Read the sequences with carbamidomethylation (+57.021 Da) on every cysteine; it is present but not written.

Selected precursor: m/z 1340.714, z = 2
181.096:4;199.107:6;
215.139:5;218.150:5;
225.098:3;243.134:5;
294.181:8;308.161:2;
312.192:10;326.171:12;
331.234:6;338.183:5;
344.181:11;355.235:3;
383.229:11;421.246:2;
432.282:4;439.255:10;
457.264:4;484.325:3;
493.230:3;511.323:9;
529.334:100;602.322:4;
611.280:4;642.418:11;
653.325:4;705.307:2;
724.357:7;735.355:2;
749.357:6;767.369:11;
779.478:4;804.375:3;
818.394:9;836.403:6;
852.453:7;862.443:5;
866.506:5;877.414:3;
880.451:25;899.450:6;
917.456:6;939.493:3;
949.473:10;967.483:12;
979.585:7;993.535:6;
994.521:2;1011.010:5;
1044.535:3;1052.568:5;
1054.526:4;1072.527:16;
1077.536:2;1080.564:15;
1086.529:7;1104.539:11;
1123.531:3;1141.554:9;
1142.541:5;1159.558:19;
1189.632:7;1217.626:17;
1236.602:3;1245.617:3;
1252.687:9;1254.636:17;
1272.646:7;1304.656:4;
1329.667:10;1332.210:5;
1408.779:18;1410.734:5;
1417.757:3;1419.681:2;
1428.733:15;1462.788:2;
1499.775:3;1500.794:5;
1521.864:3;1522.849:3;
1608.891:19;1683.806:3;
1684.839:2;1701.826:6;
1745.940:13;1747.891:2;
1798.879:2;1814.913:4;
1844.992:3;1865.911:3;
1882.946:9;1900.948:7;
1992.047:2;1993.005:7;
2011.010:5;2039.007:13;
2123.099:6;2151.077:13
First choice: E[Methyl]LSLYDTVHSIGVASDLSHIPTIAK [favoured, 75%]; alternatively something unlisted [outside chance, 25%]
Precursor neutral mass: 2679.413 Da
Interpreted peaks:
- 529.334: y5
- 1159.558: b10
- 1608.891: y16
- 1408.779: y14
- 1254.636: b11-H2O
- 1072.527: b9
- 1428.733: b13
- 1745.940: y17
- 2039.007: b19
- 326.171: b3-H2O
- 642.418: y6
- 383.229: int. PTIA
- 344.181: b3
- 439.255: b4-H2O
- 312.192: int. IPT
- 1329.667: b12
- 818.394: b7-H2O
- 511.323: y5-H2O
- 1252.687: y12
- 1141.554: b10-H2O
- 294.181: int. IPT-H2O
- 979.585: y9
- 1272.646: b11
- 331.234: y3
- 917.456: b8-H2O
- 199.107: int. PT
- 836.403: b7
- 1701.826: b16
- 2011.010: a19
- 1332.210: p-NH3^2+
- 218.150: y2
- 1011.010: b19-H2O^2+
- 866.506: y8
- 338.183: int. TVH
- 1410.734: b13-H2O
- 215.139: int. TI
- 1054.526: b9-H2O
- 432.282: y4
- 1814.913: b17
- 457.264: b4
- 181.096: int. PT-H2O
- 602.322: b5-H2O
- 779.478: y7
- 1044.535: a9
- 1521.864: y15
- 493.230: int. LYDT
- 225.098: int. HS
- 1499.775: b14
- 1683.806: b16-H2O
- 735.355: b6

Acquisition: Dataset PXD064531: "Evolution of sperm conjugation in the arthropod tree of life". Sample conditions: organism: Cuerna striata; material: spermatostyles (pooled from several males); extract: SDS-PAGE gel slice, in-gel tryptic digest; fraction: gel slice 4. The protein sample was treated with trypsin for digestion. The instrument was Orbitrap Fusion Lumos.